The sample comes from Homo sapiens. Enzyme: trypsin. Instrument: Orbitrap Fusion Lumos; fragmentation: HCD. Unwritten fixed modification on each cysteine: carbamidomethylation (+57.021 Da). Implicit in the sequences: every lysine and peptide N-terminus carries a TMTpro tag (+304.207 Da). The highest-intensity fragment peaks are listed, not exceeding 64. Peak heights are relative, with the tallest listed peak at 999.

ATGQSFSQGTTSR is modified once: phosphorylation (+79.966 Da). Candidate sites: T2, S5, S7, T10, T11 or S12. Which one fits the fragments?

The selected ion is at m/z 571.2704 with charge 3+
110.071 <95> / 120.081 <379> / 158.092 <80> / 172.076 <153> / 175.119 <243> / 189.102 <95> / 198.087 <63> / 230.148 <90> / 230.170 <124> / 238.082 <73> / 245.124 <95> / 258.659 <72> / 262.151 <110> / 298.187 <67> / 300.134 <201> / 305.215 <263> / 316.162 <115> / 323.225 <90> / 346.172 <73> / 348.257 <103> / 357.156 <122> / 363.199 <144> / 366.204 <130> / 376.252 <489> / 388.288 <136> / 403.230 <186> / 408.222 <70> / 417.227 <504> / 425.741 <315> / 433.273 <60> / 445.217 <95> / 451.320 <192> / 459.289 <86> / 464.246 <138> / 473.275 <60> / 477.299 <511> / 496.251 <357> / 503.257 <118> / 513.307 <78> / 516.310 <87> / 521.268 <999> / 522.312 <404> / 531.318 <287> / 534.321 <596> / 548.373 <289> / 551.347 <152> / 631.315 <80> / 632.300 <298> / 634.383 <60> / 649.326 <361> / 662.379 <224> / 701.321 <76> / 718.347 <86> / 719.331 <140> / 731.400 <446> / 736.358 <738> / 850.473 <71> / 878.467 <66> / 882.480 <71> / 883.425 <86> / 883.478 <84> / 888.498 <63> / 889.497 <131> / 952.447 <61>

The modification must be on S5, not on S7, to fit y7 at 736.358 and y8 at 883.425. For b2 at 477.299, b3 at 534.321 and b4 at 662.379, S5 gives a match and placement on T2 gives none. Judged by y5 at 521.268, y6 at 649.326 and y7 at 736.358, the fit is to S5 and not to T10. Site = S5; peptide = ATGQS[Phospho]FSQGTTSR.

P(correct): 0.99
Peaks accounted for: {"F immonium": 120.08, "y1-NH3": 158.09, "y1": 175.12, "y2-NH3": 245.12, "y2": 262.15, "whole tag": 305.22, "y6-H2O^2": 316.16, "y3-NH3": 346.17, "a1": 348.26, "y3": 363.20, "b1": 376.25, "b2-H2O": 459.29, "y4": 464.25, "b2": 477.30, "y5-H2O": 503.26, "b3-H2O": 516.31, "y5": 521.27, "b3": 534.32, "y6-H2O": 631.32, "y6-NH3": 632.30, "a4": 634.38, "y6": 649.33, "b4": 662.38, "y7-H2O": 718.35, "y7-NH3": 719.33, "b5-H3PO4": 731.40, "y7": 736.36, "b6-H3PO4": 878.47, "y8": 883.43, "y9-H3PO4": 952.45}